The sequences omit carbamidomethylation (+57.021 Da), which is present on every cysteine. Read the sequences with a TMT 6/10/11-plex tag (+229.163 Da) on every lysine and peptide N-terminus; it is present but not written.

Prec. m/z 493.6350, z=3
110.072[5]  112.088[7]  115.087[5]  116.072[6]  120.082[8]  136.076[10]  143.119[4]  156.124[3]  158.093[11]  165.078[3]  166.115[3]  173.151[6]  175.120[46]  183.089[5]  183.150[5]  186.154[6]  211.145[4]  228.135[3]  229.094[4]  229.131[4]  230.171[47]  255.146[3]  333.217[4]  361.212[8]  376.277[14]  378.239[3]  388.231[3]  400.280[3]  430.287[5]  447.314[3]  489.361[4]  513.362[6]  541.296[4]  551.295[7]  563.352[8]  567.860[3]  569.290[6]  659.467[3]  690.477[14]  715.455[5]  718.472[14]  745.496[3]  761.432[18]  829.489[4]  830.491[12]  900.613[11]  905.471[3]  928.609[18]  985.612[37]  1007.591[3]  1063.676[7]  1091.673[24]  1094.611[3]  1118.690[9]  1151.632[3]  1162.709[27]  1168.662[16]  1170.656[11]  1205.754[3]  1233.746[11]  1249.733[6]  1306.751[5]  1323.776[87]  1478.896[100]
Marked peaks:
- y1+, 175.120
- y4+, 388.231
- y5+, 551.295
- y7+, 761.432
- y8+, 1118.690
- b1+, 361.212
- b2+, 718.472
- b4+, 928.609
- b5+, 1091.673
- b6+, 1162.709
- b7+, 1233.746
- y1-NH3+, 158.093
- y2-NH3+, 229.131
- a1+, 333.217
- a2+, 690.477
- a4+, 900.613
- a5+, 1063.676
- a7+, 1205.754
- precursor+, 1478.896
- imm(R-NH3), 112.088
- imm(Y), 136.076
- whole tag, 230.171
Proposed peptides:
- MKPIYAAAR (99%)
Theoretical neutral mass: 1477.8845 Da
Error: -0.9 ppm
Matched intensity: 55%
Species: Cupriavidus necator
Order not fixed by the main ion series: P3-I4

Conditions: The sample was sourced from Cupriavidus necator H16. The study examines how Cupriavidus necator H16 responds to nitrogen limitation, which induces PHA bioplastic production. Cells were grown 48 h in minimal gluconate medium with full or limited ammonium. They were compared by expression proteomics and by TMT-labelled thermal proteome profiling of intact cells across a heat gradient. The sample: strain: H16; material: cells. The protein sample was treated with trypsin for digestion. Note that the instrument was Q Exactive. These are deconvoluted peaks, so an ion of higher charge, the precursor included, can appear at its 1+ m/z.